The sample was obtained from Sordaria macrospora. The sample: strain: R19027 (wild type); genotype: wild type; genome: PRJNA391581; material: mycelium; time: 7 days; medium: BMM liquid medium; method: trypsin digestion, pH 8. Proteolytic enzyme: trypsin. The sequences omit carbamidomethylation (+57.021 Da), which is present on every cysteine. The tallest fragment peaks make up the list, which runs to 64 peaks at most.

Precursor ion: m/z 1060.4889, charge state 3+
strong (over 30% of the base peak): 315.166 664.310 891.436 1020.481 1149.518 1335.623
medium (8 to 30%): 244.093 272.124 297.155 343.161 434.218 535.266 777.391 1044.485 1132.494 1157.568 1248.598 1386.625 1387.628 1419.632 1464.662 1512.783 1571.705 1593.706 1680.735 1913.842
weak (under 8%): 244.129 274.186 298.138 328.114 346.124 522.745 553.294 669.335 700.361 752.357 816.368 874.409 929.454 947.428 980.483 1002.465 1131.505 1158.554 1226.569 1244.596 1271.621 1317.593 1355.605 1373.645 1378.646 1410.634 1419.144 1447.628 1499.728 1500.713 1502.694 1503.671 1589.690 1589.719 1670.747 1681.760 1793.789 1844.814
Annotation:
y2	274.186
y3	434.218
y4	535.266
y5	664.310
y6	777.391
y7	891.436
y8	1020.481
y9	1149.518
y10	1248.598
y11	1335.623
y12	1464.662
y13	1593.706
y14	1680.735
y24(2+)	1419.144
b3	244.093
b4	343.161
b6	553.294
b7	700.361
b12	1271.621
b13	1386.625
b14	1499.728
b17	1844.814
b25(2+)	1373.645
y7-NH3	874.409
y8-H2O	1002.465
y9-H2O	1131.505
y9-NH3	1132.494
y11-H2O	1317.593
y12-NH3	1447.628
y24-NH3(2+)	1410.634
b18-H2O	1913.842
a4	315.166
internal N(deam)GV	272.124
internal SEE-H2O	328.114
internal SEE	346.124
internal PLFSSH	669.335
b13+i	1387.628
What it could be: {"AN(deam)GVPLFSSHM(ox)IDLSEESVEENIETCVR": 0.95}
Mass error: +0.4 ppm
Explained intensity: 77%
From protein: Fructose-bisphosphate aldolase (SMACR_08213, A0A8S8ZDL3)
Observed mass: 3178.445 Da